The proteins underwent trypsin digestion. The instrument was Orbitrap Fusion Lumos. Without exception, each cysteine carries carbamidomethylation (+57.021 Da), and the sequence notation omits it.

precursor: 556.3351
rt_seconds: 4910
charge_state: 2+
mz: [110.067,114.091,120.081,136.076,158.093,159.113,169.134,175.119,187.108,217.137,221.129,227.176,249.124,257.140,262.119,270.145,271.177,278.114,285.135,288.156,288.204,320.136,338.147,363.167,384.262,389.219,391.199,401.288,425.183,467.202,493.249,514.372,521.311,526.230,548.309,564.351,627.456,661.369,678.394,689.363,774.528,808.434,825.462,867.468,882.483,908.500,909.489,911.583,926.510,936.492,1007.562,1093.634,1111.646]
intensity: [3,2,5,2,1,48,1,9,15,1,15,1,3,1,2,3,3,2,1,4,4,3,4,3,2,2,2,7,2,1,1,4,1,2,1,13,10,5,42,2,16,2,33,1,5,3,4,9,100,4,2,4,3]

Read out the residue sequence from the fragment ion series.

Precursor neutral mass is 1110.656 Da (m/z 556.3351, charge state 2+).

The y ladder begins at 19.018 (water plus a proton) and is read from the C-terminus:
y1 175.119: +156.101 = R
y2 288.204: +113.085 = L/I
y3 401.288: +113.084 = L/I
y4 514.372: +113.084 = L/I
y5 627.456: +113.084 = L/I
y6 774.528: +147.072 = F
y7 911.583: +137.055 = H
MH+ exceeds the last y ion by 200.08, corresponding to a gap (could be A + E, in either order)

These steps get as far as [200.08]HFLLLLR, leaving the gaps open. Mass does not tell L from I, so L stands for either.

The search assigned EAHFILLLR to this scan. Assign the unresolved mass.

200.08 = EA (calculated 200.080)
The peptide's calculated mass is 1110.655 Da.

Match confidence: confident, 99%
Explained peaks: 774.528 = y6+ | 627.456 = y5+ | 175.119 = y1+ | 911.583 = y7+ | 401.288 = y3+ | 120.081 = immonium F | 288.204 = y2+ | 514.372 = y4+ | 338.147 = b3+ | 320.136 = b3-H2O+ | 271.177 = y2-NH3+ | 384.262 = y3-NH3+ | 467.202 = b4-H2O+ | 158.093 = y1-NH3+